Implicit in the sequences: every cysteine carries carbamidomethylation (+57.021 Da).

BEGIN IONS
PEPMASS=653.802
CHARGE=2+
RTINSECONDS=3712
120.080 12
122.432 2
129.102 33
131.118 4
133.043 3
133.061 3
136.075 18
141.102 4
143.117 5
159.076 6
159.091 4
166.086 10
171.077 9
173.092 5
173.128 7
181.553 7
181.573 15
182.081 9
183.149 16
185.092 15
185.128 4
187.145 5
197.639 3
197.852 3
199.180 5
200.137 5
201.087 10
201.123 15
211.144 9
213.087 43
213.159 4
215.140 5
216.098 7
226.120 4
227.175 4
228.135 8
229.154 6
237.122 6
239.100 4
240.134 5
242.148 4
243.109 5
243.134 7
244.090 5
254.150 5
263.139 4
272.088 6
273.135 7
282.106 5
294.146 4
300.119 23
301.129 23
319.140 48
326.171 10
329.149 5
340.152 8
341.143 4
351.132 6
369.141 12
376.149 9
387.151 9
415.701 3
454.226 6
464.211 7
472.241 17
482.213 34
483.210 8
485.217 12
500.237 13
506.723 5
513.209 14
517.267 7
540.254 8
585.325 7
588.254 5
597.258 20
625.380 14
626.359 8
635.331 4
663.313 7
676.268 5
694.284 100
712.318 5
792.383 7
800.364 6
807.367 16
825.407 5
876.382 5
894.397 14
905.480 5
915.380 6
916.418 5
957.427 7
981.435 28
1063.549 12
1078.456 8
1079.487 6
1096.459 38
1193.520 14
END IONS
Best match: LPDSSLPDYHY, near certain, 99%
Mods: none
Calculated mass: 1305.5877 Da
Matched intensity: 50%
Bond coverage: 9 of 10
From protein: Caytaxin (ATCAY, Q86WG3)
Residues: 199-209
Precursor neutral mass: 1305.589 Da
Residues whose order the peaks leave open: P7-D8
Marked peaks: 182.081 (y1 +Y); 319.140 (y2 +H); 694.284 (y5 +PDY); 807.367 (y6 +L); 894.397 (y7 +S); 981.435 (y8 +S); 1096.459 (y9 +D); 1193.520 (y10 +P); 597.258 (y10 2+); 211.144 (b2 +LP); 326.171 (b3 +D); 500.237 (b5 +SS); 825.407 (b8 +LPD); 301.129 (y2-H2O); 676.268 (y5-H2O); 876.382 (y7-H2O); 482.213 (y8-H2O 2+); 1078.456 (y9-H2O); 588.254 (y10-H2O 2+); 183.149 (a2); 472.241 (a5); 282.106 (internal PDS-H2O); 300.119 (internal PDS); 376.149 (internal PDY); 387.151 (internal PDSS); 513.209 (internal PDYH); 136.075 (Y immonium)

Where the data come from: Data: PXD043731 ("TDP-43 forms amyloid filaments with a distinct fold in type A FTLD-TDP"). The sample analysed here came from Homo sapiens. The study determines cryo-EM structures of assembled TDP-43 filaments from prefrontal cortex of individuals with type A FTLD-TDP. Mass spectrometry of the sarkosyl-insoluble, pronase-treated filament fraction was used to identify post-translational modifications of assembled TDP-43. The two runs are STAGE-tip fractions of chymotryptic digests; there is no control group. Proteolytic enzyme: chymotrypsin. Mass spectrometer: Orbitrap Eclipse. Fragmentation method: HCD.